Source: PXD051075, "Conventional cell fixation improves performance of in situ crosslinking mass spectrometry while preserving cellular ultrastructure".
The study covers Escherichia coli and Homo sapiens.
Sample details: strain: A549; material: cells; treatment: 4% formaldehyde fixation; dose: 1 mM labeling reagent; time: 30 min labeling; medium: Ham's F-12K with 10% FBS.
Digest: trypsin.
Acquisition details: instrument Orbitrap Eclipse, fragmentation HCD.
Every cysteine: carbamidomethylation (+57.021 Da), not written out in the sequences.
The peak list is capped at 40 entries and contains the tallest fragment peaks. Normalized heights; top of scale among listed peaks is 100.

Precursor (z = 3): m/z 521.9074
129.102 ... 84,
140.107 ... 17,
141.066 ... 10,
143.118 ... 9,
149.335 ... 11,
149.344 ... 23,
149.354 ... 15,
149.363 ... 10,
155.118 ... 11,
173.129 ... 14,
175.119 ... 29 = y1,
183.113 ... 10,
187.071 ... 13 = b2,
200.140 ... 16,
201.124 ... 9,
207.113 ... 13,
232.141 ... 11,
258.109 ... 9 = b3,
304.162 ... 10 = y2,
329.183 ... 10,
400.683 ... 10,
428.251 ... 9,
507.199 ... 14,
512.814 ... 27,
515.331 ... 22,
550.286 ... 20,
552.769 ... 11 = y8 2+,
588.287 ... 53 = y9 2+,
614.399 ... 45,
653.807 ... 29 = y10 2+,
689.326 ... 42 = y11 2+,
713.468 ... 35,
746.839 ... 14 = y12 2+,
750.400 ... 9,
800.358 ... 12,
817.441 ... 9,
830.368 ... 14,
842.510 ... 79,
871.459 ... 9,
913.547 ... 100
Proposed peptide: ADAMAK[Propionyl]DRSEEER (confidence 0.90)
Modified residues: propionylation on K6
Chemical formula: C61H102N20O26S
Mass error: +0.6 ppm
Backbone bonds with an ion: 7 of 12
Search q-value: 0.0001
Protein: Moesin (MSN, P26038)
Taxon: Homo sapiens
Precursor neutral mass: 1562.700 Da
Order not fixed by the main ion series: K6-E11